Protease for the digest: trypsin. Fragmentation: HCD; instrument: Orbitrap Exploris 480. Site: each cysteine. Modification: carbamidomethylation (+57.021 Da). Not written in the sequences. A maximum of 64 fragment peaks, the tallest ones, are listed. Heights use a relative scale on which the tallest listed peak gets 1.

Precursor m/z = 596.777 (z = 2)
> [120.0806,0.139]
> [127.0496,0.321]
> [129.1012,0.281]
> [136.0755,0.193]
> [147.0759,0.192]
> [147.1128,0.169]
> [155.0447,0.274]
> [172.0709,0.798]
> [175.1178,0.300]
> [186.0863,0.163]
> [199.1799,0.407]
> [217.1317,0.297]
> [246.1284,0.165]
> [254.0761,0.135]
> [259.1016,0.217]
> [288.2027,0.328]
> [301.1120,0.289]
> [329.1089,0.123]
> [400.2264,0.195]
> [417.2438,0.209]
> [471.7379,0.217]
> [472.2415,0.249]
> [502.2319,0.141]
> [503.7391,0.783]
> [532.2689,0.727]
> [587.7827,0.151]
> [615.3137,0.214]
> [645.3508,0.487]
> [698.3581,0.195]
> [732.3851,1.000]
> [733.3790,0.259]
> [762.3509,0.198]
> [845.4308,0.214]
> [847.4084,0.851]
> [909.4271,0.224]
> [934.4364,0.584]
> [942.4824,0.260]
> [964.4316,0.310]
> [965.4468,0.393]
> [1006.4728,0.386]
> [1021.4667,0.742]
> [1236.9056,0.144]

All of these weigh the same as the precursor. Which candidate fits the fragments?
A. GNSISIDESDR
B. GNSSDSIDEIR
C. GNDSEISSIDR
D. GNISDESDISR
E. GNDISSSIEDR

Final answer: B, GNSSDSIDEIR. b and y ions with a match: 5 for A, 11 for B, 3 for C, 3 for D and 4 for E.

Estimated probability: 0.99
Assignments:
- 175.12: y1
- 288.20: y2
- 417.24: y3
- 532.27: y4
- 645.35: y5
- 732.39: y6
- 847.41: y7
- 934.44: y8
- 1021.47: y9
- 172.07: b2
- 259.10: b3
- 502.23: y9-18^2
- 155.04: b2-17
- 329.11: b4-17